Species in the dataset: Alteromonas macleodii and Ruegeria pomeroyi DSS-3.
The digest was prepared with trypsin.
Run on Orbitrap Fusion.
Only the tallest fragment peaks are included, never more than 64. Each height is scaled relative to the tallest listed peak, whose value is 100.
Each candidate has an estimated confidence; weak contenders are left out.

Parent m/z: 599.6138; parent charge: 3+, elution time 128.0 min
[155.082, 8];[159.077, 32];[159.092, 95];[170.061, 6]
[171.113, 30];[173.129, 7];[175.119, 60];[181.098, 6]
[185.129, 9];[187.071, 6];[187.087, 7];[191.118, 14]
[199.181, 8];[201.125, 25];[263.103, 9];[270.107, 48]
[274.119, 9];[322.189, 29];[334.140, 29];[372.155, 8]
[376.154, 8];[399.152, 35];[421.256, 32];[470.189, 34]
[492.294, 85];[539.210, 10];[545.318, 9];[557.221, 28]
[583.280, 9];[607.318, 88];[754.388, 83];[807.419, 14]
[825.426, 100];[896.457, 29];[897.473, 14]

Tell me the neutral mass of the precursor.
1795.820 Da, found by subtracting 1.00728 from the m/z and multiplying the difference by 3.

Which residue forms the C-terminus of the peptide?
Residue: arginine (R).

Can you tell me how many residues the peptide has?
Length: 17 residues.

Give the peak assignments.
y_1 +R 175.119; y_2 +F 322.189; y_3 +V 421.256; y_4 +A 492.294; y_5 +D 607.318; y_6 +F 754.388; y_7 +A 825.426; y_8 +A 896.457; b_2 +GT 159.077; b_6 557.221; y_7-H2O 807.419; b_6-H2O 539.210; int(PG) 155.082; int(AV) 171.113; int(DA) 187.071; int(FD) 263.103; int(PGD) 270.107; int(SW) 274.119; int(AFD) 334.140; int(PGDE) 399.152; int(PGDEA) 470.189; Imm-W 159.092

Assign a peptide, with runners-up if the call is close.
GTPGDEASWAAFDAVFR (very strong)

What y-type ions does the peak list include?
y1, y2, y3, y4, y5, y6, y7 and y8.

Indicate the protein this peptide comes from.
Asp/Glu/Hydantoin racemase family protein (SPO3241, Q5LNG4, Ruegeria pomeroyi), residues 59 to 75.

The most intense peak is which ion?
The peak at m/z 825.426 belongs to y_7, i.e. the last 7 residues (AFDAVFR), charge 1+.

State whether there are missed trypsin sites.
None present.